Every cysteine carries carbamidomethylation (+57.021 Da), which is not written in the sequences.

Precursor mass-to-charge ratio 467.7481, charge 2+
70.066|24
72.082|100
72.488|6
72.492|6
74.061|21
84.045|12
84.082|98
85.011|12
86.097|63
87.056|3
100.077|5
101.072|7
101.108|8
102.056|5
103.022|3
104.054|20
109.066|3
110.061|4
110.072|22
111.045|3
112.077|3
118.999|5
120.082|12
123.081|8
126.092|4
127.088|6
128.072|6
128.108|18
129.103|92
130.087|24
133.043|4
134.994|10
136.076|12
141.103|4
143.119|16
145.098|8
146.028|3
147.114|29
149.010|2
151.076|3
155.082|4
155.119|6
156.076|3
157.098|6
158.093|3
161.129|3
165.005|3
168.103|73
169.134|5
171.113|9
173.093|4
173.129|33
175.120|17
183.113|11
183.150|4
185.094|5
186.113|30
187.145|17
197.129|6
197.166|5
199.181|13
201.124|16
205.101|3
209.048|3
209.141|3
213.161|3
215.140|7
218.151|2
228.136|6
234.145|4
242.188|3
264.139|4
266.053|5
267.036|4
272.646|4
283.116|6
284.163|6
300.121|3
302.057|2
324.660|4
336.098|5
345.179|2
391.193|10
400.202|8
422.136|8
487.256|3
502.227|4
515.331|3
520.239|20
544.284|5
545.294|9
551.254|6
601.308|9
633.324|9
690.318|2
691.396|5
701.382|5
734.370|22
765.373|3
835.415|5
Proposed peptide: VTTIESER 99%
Modifications: none
Formula: C38H67N11O16
Calculated mass: 933.4767 Da
Precursor mass error: +5.3 ppm
Matched intensity: 30%
Protein's organism: Kuenenia stuttgartiensis
Observed mass: 933.482 Da
Peak assignments:
- y(1), 175.12
- y(3), 391.19
- y(4), 520.24
- y(5), 633.32
- y(6), 734.37
- y(7), 835.42
- b(2), 201.12
- y(1)-NH3, 158.09
- y(4)-H2O, 502.23
- b(2)-H2O, 183.11
- b(3)-H2O, 284.16
- a(2), 173.13
- V immonium, 72.08
- T immonium, 74.06
- E-H2O immonium, 84.05
- L/I immonium, 86.10
- E immonium, 102.06

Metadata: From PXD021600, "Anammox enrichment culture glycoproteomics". Organisms in this study: Candidatus Kuenenia stuttgartensis and Candidatus Brocadia sapporoensis. Bead-beating lysis, TCA precipitation, reduction/alkylation, trypsin digestion, HLB desalting, optional ZIC glycopeptide enrichment or in-gel digestion; nanoLC C18 on Q Exactive Plus, DDA top10 (MS2 17K or 140K resolution). Conditions of this sample: material: enrichment culture biomass. Digestion was done with trypsin. The experiment used HCD for fragmentation.